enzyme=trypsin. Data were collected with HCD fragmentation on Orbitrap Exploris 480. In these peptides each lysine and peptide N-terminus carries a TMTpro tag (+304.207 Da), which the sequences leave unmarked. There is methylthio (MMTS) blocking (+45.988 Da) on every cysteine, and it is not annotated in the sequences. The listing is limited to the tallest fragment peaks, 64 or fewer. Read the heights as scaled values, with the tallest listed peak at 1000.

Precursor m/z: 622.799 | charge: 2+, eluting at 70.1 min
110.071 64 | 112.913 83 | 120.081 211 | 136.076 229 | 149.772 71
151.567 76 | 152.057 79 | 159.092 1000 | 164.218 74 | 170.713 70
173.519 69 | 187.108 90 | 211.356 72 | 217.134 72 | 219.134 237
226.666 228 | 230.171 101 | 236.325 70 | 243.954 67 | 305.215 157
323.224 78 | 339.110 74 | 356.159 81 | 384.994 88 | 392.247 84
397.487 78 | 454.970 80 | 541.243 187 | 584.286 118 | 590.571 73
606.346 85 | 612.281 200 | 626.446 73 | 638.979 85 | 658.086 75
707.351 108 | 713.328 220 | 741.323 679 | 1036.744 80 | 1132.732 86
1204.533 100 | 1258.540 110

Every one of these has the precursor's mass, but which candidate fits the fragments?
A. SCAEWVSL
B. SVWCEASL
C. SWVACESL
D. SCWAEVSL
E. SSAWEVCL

A
Totals of matched b and y ions: 5 for A, 2 for B, 2 for C, 3 for D and 1 for E.

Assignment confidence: high
Explained peaks: {"219.134": "y2", "392.247": "b1", "541.243": "b2", "612.281": "b3", "741.323": "b4", "584.286": "a3", "713.328": "a4", "187.108": "int VS", "159.092": "immonium W", "305.215": "intact tag"}